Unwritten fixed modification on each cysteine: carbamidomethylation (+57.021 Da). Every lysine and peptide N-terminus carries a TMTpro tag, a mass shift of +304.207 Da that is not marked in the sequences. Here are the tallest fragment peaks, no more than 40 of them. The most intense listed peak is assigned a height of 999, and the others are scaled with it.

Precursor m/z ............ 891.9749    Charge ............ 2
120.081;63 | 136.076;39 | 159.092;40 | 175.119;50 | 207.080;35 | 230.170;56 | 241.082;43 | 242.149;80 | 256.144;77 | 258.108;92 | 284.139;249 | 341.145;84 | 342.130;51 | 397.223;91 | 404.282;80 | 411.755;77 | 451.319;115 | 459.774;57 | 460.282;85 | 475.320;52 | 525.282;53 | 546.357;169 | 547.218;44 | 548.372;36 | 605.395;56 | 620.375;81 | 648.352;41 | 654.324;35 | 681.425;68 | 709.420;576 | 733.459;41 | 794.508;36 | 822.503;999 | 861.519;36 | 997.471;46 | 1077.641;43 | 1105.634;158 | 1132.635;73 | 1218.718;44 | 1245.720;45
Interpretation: VAAYLPWIQETMG [high]
Monoisotopic mass: 1781.9347 Da; Error: +0.3 ppm; Cleavages seen: 8 of 12; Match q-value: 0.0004; Protein: Mast cell protease 1A-like (LOC103067502, A0A9F2RBG3); Protein positions: 235-247; Species: Python bivittatus; Stretches of unproven order: P6-W7, Q9-T11, M12-G13
Labelled peaks: y2 +MG (207.080), b1 +V (404.282), b2 +A (475.320), b3 +A (546.357), b4 +Y (709.420), b5 +L (822.503), b7 +PW (1105.634), b8 +I (1218.718), y5-H2O (547.218), a4 (681.425), a5 (794.508), a7 (1077.641), int IQ (242.149), int PW-CO (256.144), int QE (258.108), int PW (284.139), int LPW (397.223), int PWIQ (525.282), int PWIQE (654.324), Y immonium (136.076), W immonium (159.092)

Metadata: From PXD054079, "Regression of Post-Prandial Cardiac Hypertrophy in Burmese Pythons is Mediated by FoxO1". Organism(s): Python bivittatus. Sample details: material: heart ventricle tissue; mixed: pooled feeding timepoints (TMT multiplex). Enzyme: trypsin. Note that the instrument was Q Exactive HF-X. Multiply charged fragments may be listed at their singly charged m/z, since the data were charge-deconvoluted.